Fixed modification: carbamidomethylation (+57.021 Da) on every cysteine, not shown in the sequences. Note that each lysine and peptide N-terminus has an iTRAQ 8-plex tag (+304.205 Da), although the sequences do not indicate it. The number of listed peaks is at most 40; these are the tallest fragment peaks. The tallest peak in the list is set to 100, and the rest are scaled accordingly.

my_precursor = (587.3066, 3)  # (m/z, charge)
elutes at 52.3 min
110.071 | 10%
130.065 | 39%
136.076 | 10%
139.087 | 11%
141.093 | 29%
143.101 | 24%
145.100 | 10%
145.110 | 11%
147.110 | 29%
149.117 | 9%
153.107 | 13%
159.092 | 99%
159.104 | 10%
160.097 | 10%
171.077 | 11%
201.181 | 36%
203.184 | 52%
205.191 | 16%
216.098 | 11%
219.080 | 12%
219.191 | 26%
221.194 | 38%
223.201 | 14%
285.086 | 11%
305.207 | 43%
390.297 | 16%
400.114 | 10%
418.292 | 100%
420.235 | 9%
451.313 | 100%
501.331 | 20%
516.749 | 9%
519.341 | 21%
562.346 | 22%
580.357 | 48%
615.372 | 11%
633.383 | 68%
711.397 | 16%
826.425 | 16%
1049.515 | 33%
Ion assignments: 451.313 (y_1 +K); 580.357 (y_2 +E); 711.397 (y_3 +M); 826.425 (y_4 +D); 418.292 (b_1 +I); 519.341 (b_2 +T); 633.383 (b_3 +N); 1049.515 (b_6 +WDD); 562.346 (y_2-18); 501.331 (b_2-18); 615.372 (b_3-18); 390.297 (a_1); 216.098 (int. TN); 159.092 (immonium W); 160.097 (immonium W 13C)
Candidate sequences: {"ITNWDDMEK": "99%"}
Modified residues: only the fixed ones
Molecular formula: C63[13C]14H122N18[15N]2O24S
Monoisotopic mass: 1758.9072 Da
Matched intensity: 55%
Bonds covered: 7 of 8
Neutral mass: 1758.898 Da
Peptide ends: one end was not made by the enzyme
Order taken from the database: W4-D5

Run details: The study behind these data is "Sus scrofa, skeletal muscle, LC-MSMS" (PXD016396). Organism(s): Sus scrofa domesticus. Sample conditions: run type: fraction series; strain: Duroc x Landrace x Large White crossbred; material: longissimus dorsi skeletal muscle; multiplexed diets: control (1.31% lysine), lysine deficiency (0.83% lysine), lysine rescue, pooled reference; fraction: 8. The proteins were cleaved with trypsin. MS2 spectra: HCD, acquired on Orbitrap Fusion.